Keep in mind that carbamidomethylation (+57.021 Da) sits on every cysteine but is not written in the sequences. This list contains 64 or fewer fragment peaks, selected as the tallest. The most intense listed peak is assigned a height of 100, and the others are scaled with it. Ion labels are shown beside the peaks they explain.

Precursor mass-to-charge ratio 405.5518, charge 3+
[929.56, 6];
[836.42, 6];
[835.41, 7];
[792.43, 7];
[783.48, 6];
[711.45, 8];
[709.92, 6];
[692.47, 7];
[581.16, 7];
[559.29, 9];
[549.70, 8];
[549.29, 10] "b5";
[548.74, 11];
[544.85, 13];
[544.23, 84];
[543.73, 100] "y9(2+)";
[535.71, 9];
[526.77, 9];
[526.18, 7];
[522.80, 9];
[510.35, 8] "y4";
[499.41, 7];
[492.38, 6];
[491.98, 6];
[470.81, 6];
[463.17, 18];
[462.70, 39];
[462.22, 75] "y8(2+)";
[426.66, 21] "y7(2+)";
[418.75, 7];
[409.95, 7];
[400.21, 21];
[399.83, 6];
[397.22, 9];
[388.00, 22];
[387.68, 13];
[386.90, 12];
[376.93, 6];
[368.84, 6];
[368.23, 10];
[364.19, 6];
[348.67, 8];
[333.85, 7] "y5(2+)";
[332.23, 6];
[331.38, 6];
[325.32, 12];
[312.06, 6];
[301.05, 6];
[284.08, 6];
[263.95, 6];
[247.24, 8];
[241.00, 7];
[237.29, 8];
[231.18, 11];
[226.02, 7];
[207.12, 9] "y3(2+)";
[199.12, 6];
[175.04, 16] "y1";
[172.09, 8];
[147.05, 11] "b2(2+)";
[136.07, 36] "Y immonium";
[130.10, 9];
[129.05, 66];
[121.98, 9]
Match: KYAGERPHTR
Conf.: 99%
Runners-up: none
Elemental formula: C52H83N19O15
Precursor mass error: +1.6 ppm
Matched intensity: 32%
Bonds covered: 7 of 9
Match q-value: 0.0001
Organism: Nitrosopumilus maritimus

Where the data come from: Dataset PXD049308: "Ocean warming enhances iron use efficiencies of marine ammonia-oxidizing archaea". Derived from Nitrosopumilus maritimus SCM1. Proteolysis was carried out with trypsin. Data were collected on Orbitrap Fusion. The fragment scans are low resolution (about ±0.5 m/z).